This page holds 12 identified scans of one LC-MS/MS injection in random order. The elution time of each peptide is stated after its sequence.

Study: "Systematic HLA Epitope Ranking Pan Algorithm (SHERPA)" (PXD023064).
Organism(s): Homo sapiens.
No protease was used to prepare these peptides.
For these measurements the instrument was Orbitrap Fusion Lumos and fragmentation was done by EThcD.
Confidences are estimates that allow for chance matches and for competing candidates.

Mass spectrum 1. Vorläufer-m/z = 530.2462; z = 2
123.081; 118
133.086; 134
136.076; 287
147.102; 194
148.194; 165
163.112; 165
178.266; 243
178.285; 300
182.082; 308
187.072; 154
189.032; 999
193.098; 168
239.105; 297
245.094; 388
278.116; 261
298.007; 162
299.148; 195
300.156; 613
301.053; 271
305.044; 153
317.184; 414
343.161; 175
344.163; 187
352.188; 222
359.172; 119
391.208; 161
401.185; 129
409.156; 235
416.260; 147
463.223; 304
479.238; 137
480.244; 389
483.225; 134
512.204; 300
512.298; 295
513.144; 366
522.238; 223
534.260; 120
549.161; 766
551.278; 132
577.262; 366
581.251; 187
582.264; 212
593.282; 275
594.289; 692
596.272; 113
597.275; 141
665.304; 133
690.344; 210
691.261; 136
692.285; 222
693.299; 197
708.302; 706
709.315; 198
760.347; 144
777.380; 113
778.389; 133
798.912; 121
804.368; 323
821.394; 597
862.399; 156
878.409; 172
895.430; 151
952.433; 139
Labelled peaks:
182.08: y1
239.11: y2
352.19: y3
483.23: y4
597.28: y5
760.35: y6
581.25: z5
187.07: b2
300.16: b3
463.22: b4
577.26: b5
708.30: b6
821.39: b7
878.41: b8
317.18: c3
480.24: c4
594.29: c5
895.43: c8
582.26: z5+H
804.37: b7-NH3
479.24: c4-H
593.28: c5-H
278.12: int. YN
409.16: int. YNM
522.24: int. IYNM
136.08: immonium Y
Rank 1: DAIYNMIGY (near certain, 99%)
Recorded at 84.4 min

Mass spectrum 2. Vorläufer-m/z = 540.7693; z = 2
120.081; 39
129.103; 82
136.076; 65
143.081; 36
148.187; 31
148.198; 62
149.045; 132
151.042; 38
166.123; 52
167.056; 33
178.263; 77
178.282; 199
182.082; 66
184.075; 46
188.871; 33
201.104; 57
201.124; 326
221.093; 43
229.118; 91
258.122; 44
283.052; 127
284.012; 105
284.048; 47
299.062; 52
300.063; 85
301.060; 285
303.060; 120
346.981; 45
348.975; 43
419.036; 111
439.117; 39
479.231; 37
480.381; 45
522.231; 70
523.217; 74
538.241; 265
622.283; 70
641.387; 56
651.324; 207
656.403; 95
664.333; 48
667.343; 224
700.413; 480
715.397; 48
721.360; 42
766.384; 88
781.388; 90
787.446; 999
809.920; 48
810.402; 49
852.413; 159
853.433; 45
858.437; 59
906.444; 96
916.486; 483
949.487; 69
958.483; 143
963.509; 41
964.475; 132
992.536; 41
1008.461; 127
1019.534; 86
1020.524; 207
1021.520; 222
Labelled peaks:
182.08: y1
667.34: y5
781.39: y6
538.24: z4
651.32: z5
949.49: z8
229.12: b2
700.41: c6
787.45: c7
916.49: c8
201.12: a2
136.08: immonium Y
Rank 1: DLANIRSEY (near certain, 99%)
Recorded at 46.4 min

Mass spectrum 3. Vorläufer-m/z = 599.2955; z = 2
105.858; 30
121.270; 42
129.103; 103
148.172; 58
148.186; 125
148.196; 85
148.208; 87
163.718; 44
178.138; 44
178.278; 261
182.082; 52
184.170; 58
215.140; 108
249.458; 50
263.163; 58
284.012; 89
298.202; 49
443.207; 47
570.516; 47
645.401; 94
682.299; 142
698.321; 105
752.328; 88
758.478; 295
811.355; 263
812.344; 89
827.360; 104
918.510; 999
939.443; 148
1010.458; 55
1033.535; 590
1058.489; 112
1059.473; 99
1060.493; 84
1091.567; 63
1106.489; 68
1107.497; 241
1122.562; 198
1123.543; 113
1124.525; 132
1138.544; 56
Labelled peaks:
182.08: y1
698.32: y5
827.36: y6
682.30: z5
811.36: z6
939.44: z7
645.40: c5
758.48: c6
918.51: c7
1033.54: c8
215.14: a2
Rank 1: EIKEKIC[Carbamidomethyl]DY (near certain, 99%)
Recorded at 28.1 min

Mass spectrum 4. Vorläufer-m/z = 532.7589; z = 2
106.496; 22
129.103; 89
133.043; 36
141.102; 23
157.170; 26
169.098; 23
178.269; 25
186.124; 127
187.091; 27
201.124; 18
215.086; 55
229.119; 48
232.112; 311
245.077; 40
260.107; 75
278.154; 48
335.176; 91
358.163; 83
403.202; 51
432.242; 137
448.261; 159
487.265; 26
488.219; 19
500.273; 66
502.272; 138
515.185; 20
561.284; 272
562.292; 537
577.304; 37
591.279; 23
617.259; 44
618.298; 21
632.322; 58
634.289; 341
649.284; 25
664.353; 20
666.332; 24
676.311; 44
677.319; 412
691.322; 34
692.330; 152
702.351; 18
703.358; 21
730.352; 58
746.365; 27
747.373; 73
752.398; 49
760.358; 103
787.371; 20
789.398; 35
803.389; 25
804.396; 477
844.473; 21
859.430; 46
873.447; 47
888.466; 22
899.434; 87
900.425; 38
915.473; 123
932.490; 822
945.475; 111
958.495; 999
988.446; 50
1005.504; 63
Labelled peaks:
278.15: y2
335.18: y3
448.26: y4
577.30: y5
692.33: y6
432.24: z4
561.28: z5
676.31: z6
789.40: z7
888.47: z8
260.11: b2
488.22: b4
617.26: b5
730.35: b6
787.37: b7
634.29: c5
747.37: c6
804.40: c7
932.49: c8
562.29: z5+H
677.32: z6+H
746.37: c6-H
803.39: c7-H
133.04: a1
232.11: a2
702.35: a6
186.12: int. GK
201.12: int. ID-CO
229.12: int. ID
245.08: int. DE
358.16: int. IDE
Rank 1: C[Carbamidomethyl]VIDEIGKM (near certain, 99%)
Recorded at 58.7 min

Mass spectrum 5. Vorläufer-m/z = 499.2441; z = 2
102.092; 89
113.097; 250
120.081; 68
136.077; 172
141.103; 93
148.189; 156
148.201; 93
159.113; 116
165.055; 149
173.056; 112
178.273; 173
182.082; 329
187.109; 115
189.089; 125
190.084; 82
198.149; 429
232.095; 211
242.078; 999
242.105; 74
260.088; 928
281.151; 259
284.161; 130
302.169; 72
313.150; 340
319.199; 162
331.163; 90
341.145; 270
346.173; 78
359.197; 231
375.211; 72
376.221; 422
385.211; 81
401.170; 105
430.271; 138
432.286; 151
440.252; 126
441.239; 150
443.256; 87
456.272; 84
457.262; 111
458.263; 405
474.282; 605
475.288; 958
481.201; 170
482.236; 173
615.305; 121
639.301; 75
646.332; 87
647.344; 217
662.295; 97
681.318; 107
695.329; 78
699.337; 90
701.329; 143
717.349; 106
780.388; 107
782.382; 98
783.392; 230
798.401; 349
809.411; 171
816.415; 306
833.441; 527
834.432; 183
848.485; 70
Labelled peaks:
182.08: y1
281.15: y2
639.30: y6
809.41: y8
189.09: b2
302.17: b3
359.20: b4
458.26: b5
717.35: b8
816.42: b9
319.20: c3
376.22: c4
475.29: c5
647.34: c7
833.44: c9
681.32: z7+H
284.16: b3-H2O
440.25: b5-H2O
699.34: b8-H2O
798.40: b9-H2O
375.21: c4-H
474.28: c5-H
646.33: c7-H
430.27: a5
242.08: int. DGS-H2O
260.09: int. DGS
385.21: int. IGVD
136.08: immonium Y
Rank 1: STIGVDGSVY (near certain, 99%)
Recorded at 50.1 min

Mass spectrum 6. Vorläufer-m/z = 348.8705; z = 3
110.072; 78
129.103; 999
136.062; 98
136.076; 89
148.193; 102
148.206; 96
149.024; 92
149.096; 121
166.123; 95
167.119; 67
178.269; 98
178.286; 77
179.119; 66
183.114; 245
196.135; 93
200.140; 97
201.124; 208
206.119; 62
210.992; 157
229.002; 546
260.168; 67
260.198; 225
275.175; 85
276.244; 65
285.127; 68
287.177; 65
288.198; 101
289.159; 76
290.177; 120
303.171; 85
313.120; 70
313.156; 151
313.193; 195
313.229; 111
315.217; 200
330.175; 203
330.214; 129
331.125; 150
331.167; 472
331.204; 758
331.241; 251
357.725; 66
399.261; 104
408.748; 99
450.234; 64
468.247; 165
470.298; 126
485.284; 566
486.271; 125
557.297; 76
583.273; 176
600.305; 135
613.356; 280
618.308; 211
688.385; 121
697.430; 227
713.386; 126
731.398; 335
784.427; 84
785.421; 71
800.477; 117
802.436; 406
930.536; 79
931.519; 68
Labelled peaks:
260.20: y2
331.24: y3
166.12: y3^2
688.39: y6
408.75: y7^2
315.22: z3
800.48: z7
785.42: b7
618.31: c5
731.40: c6
802.44: c7
930.54: c8
468.25: b4-H2O
583.27: b5-H2O
201.12: a2
Rank 1: EVKEDIAKL (near certain, 98%)
Recorded at 33.5 min

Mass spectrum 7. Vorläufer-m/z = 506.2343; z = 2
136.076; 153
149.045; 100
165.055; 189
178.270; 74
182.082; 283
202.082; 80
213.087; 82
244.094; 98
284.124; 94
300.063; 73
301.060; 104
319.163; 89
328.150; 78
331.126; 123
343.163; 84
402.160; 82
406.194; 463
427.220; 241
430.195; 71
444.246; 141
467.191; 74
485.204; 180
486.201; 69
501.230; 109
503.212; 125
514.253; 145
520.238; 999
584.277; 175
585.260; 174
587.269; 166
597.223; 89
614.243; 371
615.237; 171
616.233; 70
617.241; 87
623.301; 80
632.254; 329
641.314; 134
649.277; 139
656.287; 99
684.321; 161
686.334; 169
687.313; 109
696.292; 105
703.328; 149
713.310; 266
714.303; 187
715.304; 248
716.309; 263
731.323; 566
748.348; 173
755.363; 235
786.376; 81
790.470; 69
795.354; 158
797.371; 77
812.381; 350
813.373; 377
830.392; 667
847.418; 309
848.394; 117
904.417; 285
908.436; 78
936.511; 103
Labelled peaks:
182.08: y1
623.30: y5
503.21: b5
632.25: b6
731.32: b7
830.39: b8
319.16: c3
406.19: c4
520.24: c5
649.28: c6
748.35: c7
847.42: c8
213.09: b2-H2O
284.12: b3-H2O
485.20: b5-H2O
614.24: b6-H2O
713.31: b7-H2O
714.30: b7-NH3
812.38: b8-H2O
703.33: a7
202.08: int. SN
244.09: int. NE
331.13: int. SNE
343.16: int. NEV
402.16: int. ASNE
430.20: int. SNEV
136.08: immonium Y
Rank 1: ETASNEVVY (near certain, 99%)
Recorded at 33.4 min

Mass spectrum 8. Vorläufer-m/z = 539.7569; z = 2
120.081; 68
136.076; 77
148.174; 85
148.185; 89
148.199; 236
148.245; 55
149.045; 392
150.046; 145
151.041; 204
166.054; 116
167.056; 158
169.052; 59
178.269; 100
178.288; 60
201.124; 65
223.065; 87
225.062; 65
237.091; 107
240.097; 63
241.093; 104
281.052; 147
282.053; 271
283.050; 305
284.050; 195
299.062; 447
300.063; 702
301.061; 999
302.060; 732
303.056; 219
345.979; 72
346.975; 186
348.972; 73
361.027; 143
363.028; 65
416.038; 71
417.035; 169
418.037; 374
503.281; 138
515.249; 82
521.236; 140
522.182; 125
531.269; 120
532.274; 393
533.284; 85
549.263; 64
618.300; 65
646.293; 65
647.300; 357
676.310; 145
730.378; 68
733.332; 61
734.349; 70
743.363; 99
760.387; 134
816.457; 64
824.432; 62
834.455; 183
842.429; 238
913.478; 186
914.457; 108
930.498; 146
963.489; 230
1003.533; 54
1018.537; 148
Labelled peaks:
166.05: y1
237.09: y2
963.49: y9
676.31: z6
733.33: z7
515.25: b5
743.36: b7
842.43: b8
913.48: b9
532.27: c5
647.30: c6
760.39: c7
930.50: c9
549.26: z5+H
531.27: c5-H
646.29: c6-H
Rank 1: DTIGQDLVAM[Oxidation] (near certain, 99%)
Recorded at 56.2 min

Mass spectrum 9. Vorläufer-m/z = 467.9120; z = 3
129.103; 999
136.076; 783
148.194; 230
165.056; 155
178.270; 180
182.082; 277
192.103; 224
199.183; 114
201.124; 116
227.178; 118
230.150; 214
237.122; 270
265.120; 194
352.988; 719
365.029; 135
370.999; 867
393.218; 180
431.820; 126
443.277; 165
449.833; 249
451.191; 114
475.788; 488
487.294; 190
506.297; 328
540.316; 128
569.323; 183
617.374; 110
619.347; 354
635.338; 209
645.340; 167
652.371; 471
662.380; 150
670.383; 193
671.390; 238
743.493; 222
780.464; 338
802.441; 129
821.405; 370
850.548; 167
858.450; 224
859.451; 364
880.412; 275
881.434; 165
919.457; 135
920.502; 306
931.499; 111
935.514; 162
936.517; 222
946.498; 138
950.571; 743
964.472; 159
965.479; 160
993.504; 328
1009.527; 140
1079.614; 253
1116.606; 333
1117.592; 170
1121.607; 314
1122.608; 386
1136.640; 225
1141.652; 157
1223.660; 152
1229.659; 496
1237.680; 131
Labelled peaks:
182.08: y1
1009.53: y9
569.32: y10^2
880.41: z8
993.50: z9
1121.61: z10
265.12: b2
393.22: b3
506.30: b4
635.34: b5
652.37: c5
780.46: c6
950.57: c8
475.79: c8^2
1079.61: c9
540.32: c9^2
1136.64: c10
1237.68: c11
619.35: c11^2
451.19: y4-H2O
881.43: z8+H
1122.61: z10+H
1223.66: z11+H
237.12: a2
136.08: immonium Y
Rank 1: YTKIEKIGEGTY (near certain, 99%)
Recorded at 34.8 min

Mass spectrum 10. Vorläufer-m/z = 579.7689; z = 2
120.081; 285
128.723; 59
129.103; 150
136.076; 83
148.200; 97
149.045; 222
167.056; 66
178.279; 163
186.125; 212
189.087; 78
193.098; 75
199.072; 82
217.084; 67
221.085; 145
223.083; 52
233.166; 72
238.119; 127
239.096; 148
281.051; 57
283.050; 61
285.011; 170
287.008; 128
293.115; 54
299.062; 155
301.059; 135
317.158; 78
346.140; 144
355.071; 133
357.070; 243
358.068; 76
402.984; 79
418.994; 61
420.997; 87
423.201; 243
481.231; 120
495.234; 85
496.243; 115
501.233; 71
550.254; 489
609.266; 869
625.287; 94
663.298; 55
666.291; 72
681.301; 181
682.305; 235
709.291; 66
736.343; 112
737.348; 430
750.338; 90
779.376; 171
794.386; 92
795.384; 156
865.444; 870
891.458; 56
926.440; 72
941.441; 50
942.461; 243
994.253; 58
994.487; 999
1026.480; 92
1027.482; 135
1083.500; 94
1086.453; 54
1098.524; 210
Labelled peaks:
496.24: y4
625.29: y5
682.31: y6
795.38: y7
942.46: y8
423.20: z3
609.27: z5
666.29: z6
779.38: z7
926.44: z8
1027.48: z9
217.08: b2
663.30: b6
737.35: c7
865.44: c8
994.49: c9
293.12: y2-H2O
1026.48: y9-NH3
481.23: z4+H
199.07: b2-H2O
346.14: b3-H2O
736.34: c7-H
189.09: a2
186.13: int. GK
120.08: immonium F
136.08: immonium Y
Rank 1: DTFIGEGKEY (near certain, 99%)
Recorded at 44.4 min

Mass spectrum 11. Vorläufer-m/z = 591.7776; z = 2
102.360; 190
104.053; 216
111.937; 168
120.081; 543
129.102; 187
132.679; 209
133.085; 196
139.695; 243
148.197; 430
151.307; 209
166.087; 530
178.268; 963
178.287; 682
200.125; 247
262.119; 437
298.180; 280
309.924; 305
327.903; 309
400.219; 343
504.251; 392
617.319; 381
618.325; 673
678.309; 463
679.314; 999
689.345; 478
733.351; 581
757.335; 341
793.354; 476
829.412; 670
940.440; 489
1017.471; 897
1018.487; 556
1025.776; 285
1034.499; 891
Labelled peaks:
166.09: y1
679.31: y6
793.35: y7
504.25: b4
829.41: b7
1017.47: b9
618.33: c5
733.35: c6
1034.50: c9
617.32: c5-H
262.12: int. FN
104.05: immonium M
120.08: immonium F
Rank 1: EIFNPDIGMF (near certain, 99%)
Recorded at 99.1 min

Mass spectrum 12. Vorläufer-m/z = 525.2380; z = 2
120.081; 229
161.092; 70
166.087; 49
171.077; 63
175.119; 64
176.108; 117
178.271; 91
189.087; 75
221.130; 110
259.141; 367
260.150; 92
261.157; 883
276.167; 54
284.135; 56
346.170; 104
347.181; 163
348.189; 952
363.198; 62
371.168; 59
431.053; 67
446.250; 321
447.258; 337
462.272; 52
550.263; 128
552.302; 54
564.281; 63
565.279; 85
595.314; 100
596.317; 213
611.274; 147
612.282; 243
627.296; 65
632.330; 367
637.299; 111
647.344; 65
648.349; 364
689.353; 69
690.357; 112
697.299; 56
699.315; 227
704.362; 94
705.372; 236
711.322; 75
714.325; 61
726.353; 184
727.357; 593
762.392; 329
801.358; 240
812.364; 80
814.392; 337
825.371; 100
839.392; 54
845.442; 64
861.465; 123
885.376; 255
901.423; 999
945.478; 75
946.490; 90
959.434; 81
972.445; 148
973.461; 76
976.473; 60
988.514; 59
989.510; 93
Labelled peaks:
166.09: y1
627.30: y5
714.33: y6
801.36: y7
611.27: z5
596.32: c5
727.36: c6
814.39: c7
901.42: c8
697.30: y6-NH3
885.38: y8-NH3
612.28: z5+H
699.32: z6+H
726.35: c6-H
221.13: a2
120.08: immonium F
Rank 1: FTSSRMSSF (near certain, 99%)
Probable co-eluting peptide: STVGGWVSTR [z=2] - y1 175.12, b2 189.09, y2 276.17, y3 363.20, y4 462.27, y5 648.35, y6 705.37, y7 762.39, y8 861.47
Recorded at 37.0 min